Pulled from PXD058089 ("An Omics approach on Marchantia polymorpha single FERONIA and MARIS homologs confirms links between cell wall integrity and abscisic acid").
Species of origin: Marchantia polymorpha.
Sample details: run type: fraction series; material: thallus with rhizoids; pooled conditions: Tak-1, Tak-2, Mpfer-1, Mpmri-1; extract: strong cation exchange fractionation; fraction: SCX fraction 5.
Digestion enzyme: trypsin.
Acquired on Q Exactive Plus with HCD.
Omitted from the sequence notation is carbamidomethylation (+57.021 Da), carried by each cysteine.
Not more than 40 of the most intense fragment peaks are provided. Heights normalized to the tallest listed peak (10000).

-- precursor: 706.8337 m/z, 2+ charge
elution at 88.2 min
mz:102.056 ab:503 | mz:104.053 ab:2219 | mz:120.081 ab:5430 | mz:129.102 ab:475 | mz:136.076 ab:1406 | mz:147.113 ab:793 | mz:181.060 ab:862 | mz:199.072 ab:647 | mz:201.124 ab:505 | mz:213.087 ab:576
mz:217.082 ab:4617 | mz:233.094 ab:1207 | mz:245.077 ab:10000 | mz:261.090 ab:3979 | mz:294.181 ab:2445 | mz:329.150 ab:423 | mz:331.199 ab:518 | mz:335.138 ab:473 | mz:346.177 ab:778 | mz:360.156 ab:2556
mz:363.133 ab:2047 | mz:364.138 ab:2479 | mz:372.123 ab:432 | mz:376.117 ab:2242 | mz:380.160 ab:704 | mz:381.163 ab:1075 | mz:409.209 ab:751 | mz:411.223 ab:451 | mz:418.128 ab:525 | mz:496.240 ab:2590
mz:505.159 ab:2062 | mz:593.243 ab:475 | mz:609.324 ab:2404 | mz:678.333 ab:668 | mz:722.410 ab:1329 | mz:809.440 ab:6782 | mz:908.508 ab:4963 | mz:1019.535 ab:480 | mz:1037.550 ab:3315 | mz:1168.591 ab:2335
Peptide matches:
* DEMEVSILSDFK, almost certain, 99%
Mods: none | Calculated monoisotopic mass: 1411.6541 Da | Intensity explained: 81% | Backbone bonds with an ion: 10 of 11 | Protein match: Uncharacterized protein (AXG93_1864s1120, A0A176WR33) | Protein positions: 27-38 | Species: Marchantia polymorpha | Termini: one end was not made by the enzyme
Peak assignments: 147.113 is y1; 294.181 is y2; 409.209 is y3; 496.240 is y4; 609.324 is y5; 722.410 is y6; 809.440 is y7; 908.508 is y8; 1037.550 is y9; 1168.591 is y10; 245.077 is b2; 376.117 is b3; 505.159 is b4; 129.102 is y1-H2O; 1019.535 is y9-H2O; 217.082 is a2; 201.124 is internal SI; 233.094 is internal EM-CO; 261.090 is internal EM; 360.156 is internal MEV; 102.056 is Imm-E; 104.053 is Imm-M; 120.081 is Imm-F